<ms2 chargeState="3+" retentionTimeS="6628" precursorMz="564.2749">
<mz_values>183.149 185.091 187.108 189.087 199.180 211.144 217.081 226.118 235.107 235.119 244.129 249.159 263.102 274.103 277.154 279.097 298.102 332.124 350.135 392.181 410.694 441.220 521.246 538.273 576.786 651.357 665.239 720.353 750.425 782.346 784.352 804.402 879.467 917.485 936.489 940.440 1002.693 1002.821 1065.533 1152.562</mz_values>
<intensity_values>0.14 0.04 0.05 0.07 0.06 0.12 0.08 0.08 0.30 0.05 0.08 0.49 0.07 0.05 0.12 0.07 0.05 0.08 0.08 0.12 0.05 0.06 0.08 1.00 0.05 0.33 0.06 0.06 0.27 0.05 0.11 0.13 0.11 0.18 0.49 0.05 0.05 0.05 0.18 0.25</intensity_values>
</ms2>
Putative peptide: LYDFSEGEVLPHER
Reliability: 0.99
Formula: C76H111N19O25 | Precursor error: +1.8 ppm | Explained intensity: 79% | Backbone bonds with an ion: 10 of 13 | Protein's organism: Chlorobaculum tepidum
Explained peaks: 441.220 (y3) | 538.273 (y4) | 651.357 (y5) | 750.425 (y6) | 879.467 (y7) | 936.489 (y8) | 1065.533 (y9) | 1152.562 (y10) | 576.786 (y10^2) | 277.154 (b2) | 392.181 (b3) | 249.159 (a2) | 183.149 (int LP-CO) | 189.087 (int SE-CO) | 211.144 (int LP) | 217.081 (int SE) | 235.107 (int FS) | 235.119 (int PH) | 263.102 (int DF) | 274.103 (int SEG) | 279.097 (int YD) | 332.124 (int DFS-H2O) | 350.135 (int DFS)

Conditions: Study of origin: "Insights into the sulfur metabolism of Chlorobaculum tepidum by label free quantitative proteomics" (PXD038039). The biological source of the sample is Chlorobaculum tepidum TLS. Experimental condition: material: whole cell lysate; time: 40 hours post incubation. The peptides result from digestion with trypsin. Fragmentation method: HCD.